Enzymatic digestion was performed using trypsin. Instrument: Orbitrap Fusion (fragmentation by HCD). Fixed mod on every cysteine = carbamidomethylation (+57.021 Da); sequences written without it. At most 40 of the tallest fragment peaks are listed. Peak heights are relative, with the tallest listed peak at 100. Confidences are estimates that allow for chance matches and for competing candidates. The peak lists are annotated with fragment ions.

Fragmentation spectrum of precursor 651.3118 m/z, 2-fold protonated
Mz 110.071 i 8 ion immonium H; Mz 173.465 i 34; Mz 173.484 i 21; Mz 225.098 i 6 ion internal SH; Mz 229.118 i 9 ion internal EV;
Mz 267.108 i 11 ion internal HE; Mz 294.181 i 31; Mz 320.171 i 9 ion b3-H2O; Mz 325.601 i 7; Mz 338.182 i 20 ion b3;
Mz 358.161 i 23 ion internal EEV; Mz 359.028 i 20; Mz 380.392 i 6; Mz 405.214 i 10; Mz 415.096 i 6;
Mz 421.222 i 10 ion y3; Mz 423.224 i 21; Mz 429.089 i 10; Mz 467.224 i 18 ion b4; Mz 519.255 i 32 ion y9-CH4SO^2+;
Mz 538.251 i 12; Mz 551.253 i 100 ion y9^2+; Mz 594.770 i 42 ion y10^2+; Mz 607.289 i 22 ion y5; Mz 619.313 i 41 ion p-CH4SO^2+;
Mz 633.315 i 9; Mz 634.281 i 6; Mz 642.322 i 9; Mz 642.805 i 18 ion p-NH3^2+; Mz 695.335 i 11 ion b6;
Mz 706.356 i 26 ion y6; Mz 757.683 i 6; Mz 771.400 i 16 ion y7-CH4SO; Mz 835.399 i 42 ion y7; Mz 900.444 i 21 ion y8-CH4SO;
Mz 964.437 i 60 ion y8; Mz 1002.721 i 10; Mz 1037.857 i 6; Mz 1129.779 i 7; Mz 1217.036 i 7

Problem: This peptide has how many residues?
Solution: 11 amino acid residues.

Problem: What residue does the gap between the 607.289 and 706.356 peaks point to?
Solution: Gap 99.067: valine (V), residue mass 99.068.

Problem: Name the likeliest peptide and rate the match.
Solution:
1. LSHEEVADM(+15.99)VR - almost certain